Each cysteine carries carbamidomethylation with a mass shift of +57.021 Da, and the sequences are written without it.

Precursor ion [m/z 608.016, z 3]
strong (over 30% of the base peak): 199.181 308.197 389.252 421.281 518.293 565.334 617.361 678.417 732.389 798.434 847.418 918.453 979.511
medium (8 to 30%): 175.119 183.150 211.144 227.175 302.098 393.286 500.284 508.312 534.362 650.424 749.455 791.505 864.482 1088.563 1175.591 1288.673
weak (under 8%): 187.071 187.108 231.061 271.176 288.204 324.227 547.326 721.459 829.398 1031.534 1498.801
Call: IIPPILSGLADDVETIR [secure, 99%]
Modifications: none
Elemental formula: C82H140N20O26
Monoisotopic mass: 1821.0248 Da
Matched intensity: 81%
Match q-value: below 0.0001
Source protein: eIF-2-alpha kinase activator GCN1 (SMACR_07644, A0A8S8ZWV6)
Protein's organism: Sordaria macrospora
Stretches of unproven order: none
Ions assigned: y4+ = 518.293 | y7+ = 847.418 | y8+ = 918.453 | a2+ = 199.181 | y5+ = 617.361 | y6+ = 732.389 | y15++ = 798.434 | y3+ = 389.252 | int(IPP) = 308.197 | b4+ = 421.281 | int(PPILSG) = 565.334 | y11+ = 1175.591 | b2+ = 227.175 | b8+ = 791.505 | y1+ = 175.119 | y12+ = 1288.673 | y10+ = 1088.563 | int(PPILS) = 508.312 | int(IP) = 211.144 | y4-H2O+ = 500.284 | b5+ = 534.362 | int(IP-CO) = 183.150 | int(ADD) = 302.098 | a4+ = 393.286 | int(AD) = 187.071 | b3+ = 324.227 | y7-H2O+ = 829.398 | y2+ = 288.204 | y2-NH3+ = 271.176 | y14+ = 1498.801 | y9+ = 1031.534 | int(DD) = 231.061

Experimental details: The material is from Sordaria macrospora. Experimental condition: strain: R19027 (wild type); genotype: wild type; genome: PRJNA391581; material: mycelium; time: 7 days; medium: BMM liquid medium; method: trypsin digestion, pH 8. The peptides result from digestion with trypsin.